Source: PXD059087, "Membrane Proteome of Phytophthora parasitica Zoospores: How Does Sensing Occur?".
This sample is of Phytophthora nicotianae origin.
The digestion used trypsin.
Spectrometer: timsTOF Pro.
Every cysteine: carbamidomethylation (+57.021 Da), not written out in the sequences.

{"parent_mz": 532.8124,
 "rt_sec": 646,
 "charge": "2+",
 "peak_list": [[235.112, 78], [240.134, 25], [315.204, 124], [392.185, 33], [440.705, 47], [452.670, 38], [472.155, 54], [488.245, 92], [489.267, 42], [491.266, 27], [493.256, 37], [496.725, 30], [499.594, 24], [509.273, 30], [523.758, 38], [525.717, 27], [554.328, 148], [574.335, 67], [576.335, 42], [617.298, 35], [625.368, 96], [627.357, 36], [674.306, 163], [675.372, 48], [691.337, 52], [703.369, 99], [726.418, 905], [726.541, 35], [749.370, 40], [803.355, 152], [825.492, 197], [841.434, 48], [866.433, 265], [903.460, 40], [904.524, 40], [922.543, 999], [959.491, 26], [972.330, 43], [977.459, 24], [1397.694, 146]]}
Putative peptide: AAPVTAPAAPAK
P(correct): 0.99
Other candidates: none found
Modifications: none; Formula: C48H81N13O14; Theoretical neutral mass: 1063.6026 Da; Precursor mass error: +7.2 ppm; Matched intensity: 56%; Bonds covered: 6 of 11; Neutral mass: 1063.610 Da; Residues the ladder does not order: P7-A9, P10-K12
Peak annotations:
  315.204 y3 +PAK
  554.328 y6 +PAA
  625.368 y7 +A
  726.418 y8 +T
  825.492 y9 +V
  922.543 y10 +P
  240.134 b3 +AAP
  904.524 y10-H2O